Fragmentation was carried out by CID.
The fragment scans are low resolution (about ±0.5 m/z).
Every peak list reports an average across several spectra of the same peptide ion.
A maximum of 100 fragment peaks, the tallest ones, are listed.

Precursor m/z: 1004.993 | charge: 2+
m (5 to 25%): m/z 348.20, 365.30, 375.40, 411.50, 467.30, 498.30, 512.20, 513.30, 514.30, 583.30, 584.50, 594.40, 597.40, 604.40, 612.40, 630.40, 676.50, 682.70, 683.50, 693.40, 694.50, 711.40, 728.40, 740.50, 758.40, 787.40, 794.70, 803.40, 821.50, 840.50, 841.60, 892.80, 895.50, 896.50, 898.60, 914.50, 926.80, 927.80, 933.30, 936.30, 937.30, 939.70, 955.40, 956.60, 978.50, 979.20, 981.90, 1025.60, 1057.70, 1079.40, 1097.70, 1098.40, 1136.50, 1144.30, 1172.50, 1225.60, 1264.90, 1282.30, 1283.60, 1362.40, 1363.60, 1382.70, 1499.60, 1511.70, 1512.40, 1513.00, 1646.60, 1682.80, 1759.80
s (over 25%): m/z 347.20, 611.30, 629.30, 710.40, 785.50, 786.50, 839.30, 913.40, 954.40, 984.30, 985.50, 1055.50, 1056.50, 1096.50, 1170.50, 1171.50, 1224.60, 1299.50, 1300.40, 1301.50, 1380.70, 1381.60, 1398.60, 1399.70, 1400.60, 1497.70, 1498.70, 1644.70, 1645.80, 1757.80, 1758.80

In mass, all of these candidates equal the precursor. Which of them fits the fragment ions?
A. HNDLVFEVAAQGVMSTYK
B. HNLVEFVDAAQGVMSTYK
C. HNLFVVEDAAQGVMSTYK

Best fit: C

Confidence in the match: 99%
Peak assignments: 347.20 (b3-H2O), 365.30 (b3), 498.30 (y4), 512.20 (b4), 513.30 (b4 iso1), 583.30 (a5), 611.30 (b5), 612.40 (b5 iso1), 629.30 (y5), 630.40 (y5 iso1), 693.40 (b6-NH3), 694.50 (b6-NH3 iso1), 710.40 (b6), 711.40 (b6 iso1), 728.40 (y6), 785.50 (y7), 786.50 (y7 iso1), 821.50 (b7-H2O), 839.30 (b7), 913.40 (y8), 914.50 (y8 iso1), 937.30 (b8-NH3), 954.40 (b8), 955.40 (b8 iso1), 984.30 (y9), 1025.60 (b9), 1055.50 (y10), 1056.50 (y10 iso1), 1079.40 (b10-NH3), 1096.50 (b10), 1097.70 (b10 iso1), 1170.50 (y11), 1171.50 (y11 iso1), 1224.60 (b11), 1225.60 (b11 iso1), 1299.50 (y12), 1300.40 (y12 iso1), 1363.60 (b13-NH3), 1380.70 (b13), 1398.60 (y13), 1399.70 (y13 iso1), 1497.70 (y14), 1498.70 (y14 iso1), 1511.70 (b14), 1644.70 (y15), 1645.80 (y15 iso1), 1682.80 (b16-NH3), 1757.80 (y16), 1758.80 (y16 iso1)